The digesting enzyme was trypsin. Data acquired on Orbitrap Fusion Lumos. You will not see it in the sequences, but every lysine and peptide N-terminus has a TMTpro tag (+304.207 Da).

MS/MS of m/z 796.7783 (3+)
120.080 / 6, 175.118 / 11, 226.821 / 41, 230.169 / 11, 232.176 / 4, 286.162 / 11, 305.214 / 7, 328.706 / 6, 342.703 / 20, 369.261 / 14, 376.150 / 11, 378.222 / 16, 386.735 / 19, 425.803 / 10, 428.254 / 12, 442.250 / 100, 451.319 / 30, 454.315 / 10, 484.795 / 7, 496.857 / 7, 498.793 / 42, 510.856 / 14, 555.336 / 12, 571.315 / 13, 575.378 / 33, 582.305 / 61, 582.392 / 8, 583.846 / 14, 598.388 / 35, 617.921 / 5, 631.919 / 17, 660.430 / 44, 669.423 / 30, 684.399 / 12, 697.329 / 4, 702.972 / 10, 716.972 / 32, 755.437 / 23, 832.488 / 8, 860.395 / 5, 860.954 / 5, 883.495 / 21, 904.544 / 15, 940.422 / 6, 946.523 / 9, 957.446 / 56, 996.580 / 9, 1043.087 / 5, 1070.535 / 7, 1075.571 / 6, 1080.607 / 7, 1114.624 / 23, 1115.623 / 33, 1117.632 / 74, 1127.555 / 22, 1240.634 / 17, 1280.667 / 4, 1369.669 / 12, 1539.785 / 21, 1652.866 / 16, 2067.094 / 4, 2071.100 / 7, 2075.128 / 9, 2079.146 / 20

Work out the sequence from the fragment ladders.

The neutral mass calculated from the precursor m/z 796.7783 and charge 3+ is 2387.313 Da.

y series, read from the C-terminus, starting from water plus a proton (19.018):
y1 451.319: +432.301 = K(+304.21)
y2 598.388: +147.069 = F
y3 669.423: +71.035 = A
y4 832.488: +163.065 = Y
y5 946.523: +114.035 = N
y6 1075.571: +129.048 = E
Step from the final y ion to the whole peptide (MH+): 1312.75 = a gap, left open

b-ion series, N-terminus onward, starting at 1.007 (a proton):
b2 571.315: +570.308 = a gap (could be E + H, after taking off the terminal +304.21, in either order)
b3 684.399: +113.084 = L/I
b4 755.437: +71.038 = A
b5 883.495: +128.058 = Q
b6 996.580: +113.085 = L/I

The complement of y 1075.571 lies 317.18 from b 996.580: a gap, left open

From these steps alone: [570.308]LAQL[317.18]ENYAFK. Each L may be isoleucine.

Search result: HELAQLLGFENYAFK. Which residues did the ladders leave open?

570.308 Da is (tmtpro)-HE, whose residues add up to 570.309.
317.18 Da is LGF, whose residues add up to 317.174.
The peptide's calculated mass is 2387.313 Da.

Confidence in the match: confident
Labelled peaks:
442.250  b5²⁺
498.793  b6²⁺
598.388  y2
451.319  y1
669.423  y3
755.437  b4
883.495  b5
342.703  b3²⁺
378.222  b4²⁺
583.846  b8²⁺
571.315  b2
684.399  b3
555.336  b7²⁺
286.162  b2²⁺
996.580  b6
946.523  y5
832.488  y4
305.214  tag ion
120.080  immonium F
1075.571  y6
Probable second peptide in the scan: KIGLELGLPYDMLYR (3+), giving y1 175.118, y4 582.305, y5 697.329, y6 860.395, y7 957.446, y8 1070.535, y9 1127.555, y10 1240.634, y13 1539.785, y14 1652.866